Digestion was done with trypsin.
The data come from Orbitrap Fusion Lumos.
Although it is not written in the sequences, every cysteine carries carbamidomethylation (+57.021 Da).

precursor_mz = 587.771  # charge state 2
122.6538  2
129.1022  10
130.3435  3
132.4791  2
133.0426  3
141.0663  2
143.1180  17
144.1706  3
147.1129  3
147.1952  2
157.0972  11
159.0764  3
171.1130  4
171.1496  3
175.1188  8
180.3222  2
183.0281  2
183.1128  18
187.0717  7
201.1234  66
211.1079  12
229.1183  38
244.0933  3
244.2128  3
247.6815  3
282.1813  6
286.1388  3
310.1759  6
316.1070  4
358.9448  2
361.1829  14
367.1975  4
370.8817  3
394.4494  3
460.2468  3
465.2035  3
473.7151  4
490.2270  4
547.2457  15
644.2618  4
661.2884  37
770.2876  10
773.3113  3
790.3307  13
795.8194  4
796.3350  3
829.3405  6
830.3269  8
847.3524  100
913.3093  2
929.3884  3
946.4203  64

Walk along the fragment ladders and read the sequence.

The precursor at m/z 587.771, charge 2+, has a neutral mass of 1173.527 Da.

y ladder (C-terminus first), start = water + proton (19.018):
y1 175.1188: +156.1010 = R
y(n) 361.1829: +186.0641 = a mass that would fit W, or A + D, or E + G
y(n) 490.2270: +129.0441 = E
y(n) 547.2457: +57.0187 = G
y(n) 661.2884: +114.0427 = N
y(n) 790.3307: +129.0423 = E
y(n) 847.3524: +57.0217 = G
y(n) 946.4203: +99.0679 = V
Remaining mass between the last y ion and MH+: 228.11 = a mass that would fit D + L/I, or E + V

Reading, N- to C-terminus: {228.11}VGENGE{186.0641}R (unresolved stretches are given as masses).

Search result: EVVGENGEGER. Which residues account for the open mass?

- EV: calculated 228.111, observed 228.11
- GE: calculated 186.064, observed 186.0641
Whole peptide: calculated 1173.526 Da, measured 1173.527.

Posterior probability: 0.99
Peak labels:
- y8, 847.3524
- a2, 201.1234
- y9, 946.4203
- b2, 229.1183
- y6, 661.2884
- y5, 547.2457
- y3, 361.1829
- y7, 790.3307
- b2-H2O, 211.1079
- internal-VG, 157.0972
- internal-VG-CO, 129.1022
- y1, 175.1188
- y8-NH3, 830.3269
- internal-GE, 187.0717
- b3-H2O, 310.1759
- y8-H2O, 829.3405
- y4, 490.2270
- b4-H2O, 367.1975
- y9^2, 473.7151
- y6-NH3, 644.2618
- y9-NH3^2, 465.2035
- internal-VGE, 286.1388
- y7-NH3, 773.3113
- internal-EN, 244.0933
- y9-NH3, 929.3884
- internal-GE-CO, 159.0764